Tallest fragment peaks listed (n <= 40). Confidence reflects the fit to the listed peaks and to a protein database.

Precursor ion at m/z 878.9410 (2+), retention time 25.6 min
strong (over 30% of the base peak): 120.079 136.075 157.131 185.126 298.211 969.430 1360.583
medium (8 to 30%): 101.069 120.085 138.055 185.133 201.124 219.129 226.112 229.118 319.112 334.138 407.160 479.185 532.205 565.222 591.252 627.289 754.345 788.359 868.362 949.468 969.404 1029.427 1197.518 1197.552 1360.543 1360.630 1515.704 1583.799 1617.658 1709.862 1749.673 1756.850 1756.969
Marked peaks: 868.36: y(7)+, 969.40: y(8)+, 1197.52: y(10)+, 1360.58: y(11)+, 185.13: b(2)+, 298.21: b(3)+, 157.13: a(2)+, 1756.85: precursor+, 101.07: Q immonium, 120.08: F immonium, 136.08: Y immonium
Suggested sequence: AILVYDITDEDSFQK (prob. 90%)
PTMs: none; Formula: C79H121N17O28; Calculated monoisotopic mass: 1755.8567 Da; Precursor mass error: +6.1 ppm; Intensity explained: 41%; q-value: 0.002; Protein match: Ras-related protein Rab-21 (RAB21, Q9UL25); Observed mass: 1755.867 Da

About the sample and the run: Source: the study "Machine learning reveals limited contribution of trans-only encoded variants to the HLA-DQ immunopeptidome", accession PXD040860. Organism(s): Homo sapiens. Experimental condition: run type: fraction series; strain: IHW09061; material: HLA-homozygous B lymphoblastoid cells; medium: RPMI with 15% fetal bovine serum and sodium pyruvate; extract: HLA-DQ-bound peptides (SPVL3 antibody affinity eluate); fraction: RP-HPLC fraction 23. No protease step here; the peptides were measured undigested. The spectra were recorded on TripleTOF 5600.